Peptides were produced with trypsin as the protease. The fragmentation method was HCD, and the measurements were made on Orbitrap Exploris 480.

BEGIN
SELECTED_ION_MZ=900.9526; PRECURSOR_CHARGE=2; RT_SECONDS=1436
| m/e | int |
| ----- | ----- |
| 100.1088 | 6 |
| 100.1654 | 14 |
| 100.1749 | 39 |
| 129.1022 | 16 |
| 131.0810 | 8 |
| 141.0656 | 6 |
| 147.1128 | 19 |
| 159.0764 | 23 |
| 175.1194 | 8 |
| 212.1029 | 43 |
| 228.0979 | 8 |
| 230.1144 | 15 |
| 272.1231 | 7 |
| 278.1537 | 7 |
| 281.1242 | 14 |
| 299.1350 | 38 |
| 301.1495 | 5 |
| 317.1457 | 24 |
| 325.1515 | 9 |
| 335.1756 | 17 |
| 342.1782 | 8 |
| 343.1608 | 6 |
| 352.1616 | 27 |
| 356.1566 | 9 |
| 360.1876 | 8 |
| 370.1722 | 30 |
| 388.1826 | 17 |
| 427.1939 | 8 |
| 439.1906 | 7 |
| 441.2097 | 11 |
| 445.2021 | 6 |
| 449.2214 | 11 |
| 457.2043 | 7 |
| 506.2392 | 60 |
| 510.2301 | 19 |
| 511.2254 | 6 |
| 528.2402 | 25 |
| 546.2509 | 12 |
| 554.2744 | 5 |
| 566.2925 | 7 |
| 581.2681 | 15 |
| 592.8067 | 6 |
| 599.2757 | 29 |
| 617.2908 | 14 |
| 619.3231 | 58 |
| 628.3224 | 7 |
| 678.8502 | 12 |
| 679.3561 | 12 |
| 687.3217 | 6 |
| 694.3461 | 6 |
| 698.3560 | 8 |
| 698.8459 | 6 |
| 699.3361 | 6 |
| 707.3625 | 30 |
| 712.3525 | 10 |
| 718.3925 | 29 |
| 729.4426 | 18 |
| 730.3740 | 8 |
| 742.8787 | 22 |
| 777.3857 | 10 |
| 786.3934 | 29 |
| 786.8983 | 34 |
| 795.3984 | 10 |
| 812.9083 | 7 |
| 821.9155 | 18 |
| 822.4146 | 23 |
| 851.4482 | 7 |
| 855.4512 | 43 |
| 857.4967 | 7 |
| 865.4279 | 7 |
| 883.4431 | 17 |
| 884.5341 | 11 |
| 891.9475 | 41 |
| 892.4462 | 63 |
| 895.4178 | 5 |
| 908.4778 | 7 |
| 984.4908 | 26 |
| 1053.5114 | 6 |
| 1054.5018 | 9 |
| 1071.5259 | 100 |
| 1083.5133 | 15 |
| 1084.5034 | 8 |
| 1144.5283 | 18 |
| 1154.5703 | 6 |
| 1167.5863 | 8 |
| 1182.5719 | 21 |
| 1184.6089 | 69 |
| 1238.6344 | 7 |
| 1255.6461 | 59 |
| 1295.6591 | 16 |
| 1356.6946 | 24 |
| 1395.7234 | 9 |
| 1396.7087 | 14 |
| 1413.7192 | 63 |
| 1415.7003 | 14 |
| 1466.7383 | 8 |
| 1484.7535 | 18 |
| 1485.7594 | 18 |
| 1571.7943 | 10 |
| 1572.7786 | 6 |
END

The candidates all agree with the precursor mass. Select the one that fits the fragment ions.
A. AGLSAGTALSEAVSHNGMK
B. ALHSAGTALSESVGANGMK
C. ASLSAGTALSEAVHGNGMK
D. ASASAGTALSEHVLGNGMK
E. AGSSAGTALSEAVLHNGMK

The answer is ASASAGTALSEHVLGNGMK, option D. Matched b and y ion counts: 6 for A, 6 for B, 10 for C, 35 for D and 6 for E.

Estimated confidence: 99%
Assignments: [(129.1022, "y1-H2O"), (131.0810, "a2"), (141.0656, "b2-H2O"), (147.1128, "y1"), (159.0764, "b2"), (212.1029, "b3-H2O"), (230.1144, "b3"), (278.1537, "y2"), (299.1350, "b4-H2O"), (301.1495, "int. AGTA"), (317.1457, "b4"), (335.1756, "y3"), (342.1782, "int. LGNG"), (360.1876, "a5"), (370.1722, "b5-H2O"), (388.1826, "b5"), (427.1939, "b6-H2O"), (445.2021, "b6"), (449.2214, "y4"), (506.2392, "y5"), (528.2402, "b7-H2O"), (546.2509, "b7"), (592.8067, "y11++"), (599.2757, "b8-H2O"), (617.2908, "b8"), (619.3231, "y6"), (628.3224, "y12++"), (678.8502, "y13++"), (679.3561, "y13++ isotope"), (698.3560, "y14-H2O++"), (698.8459, "y14-NH3++"), (707.3625, "y14++"), (718.3925, "y7"), (730.3740, "b9"), (742.8787, "y15++"), (777.3857, "y16-H2O++"), (786.3934, "y16++"), (786.8983, "y16++ isotope"), (812.9083, "y17-H2O++"), (821.9155, "y17++"), (822.4146, "y17++ isotope"), (855.4512, "y8"), (865.4279, "y18++"), (891.9475, "precursor-H2O++"), (892.4462, "precursor-H2O++ isotope"), (984.4908, "y9"), (1053.5114, "y10-H2O"), (1054.5018, "y10-NH3"), (1071.5259, "y10"), (1083.5133, "b12"), (1167.5863, "y11-NH3"), (1182.5719, "b13"), (1184.6089, "y11"), (1255.6461, "y12"), (1295.6591, "b14"), (1356.6946, "y13"), (1413.7192, "y14"), (1484.7535, "y15"), (1485.7594, "y15 isotope"), (1571.7943, "y16")]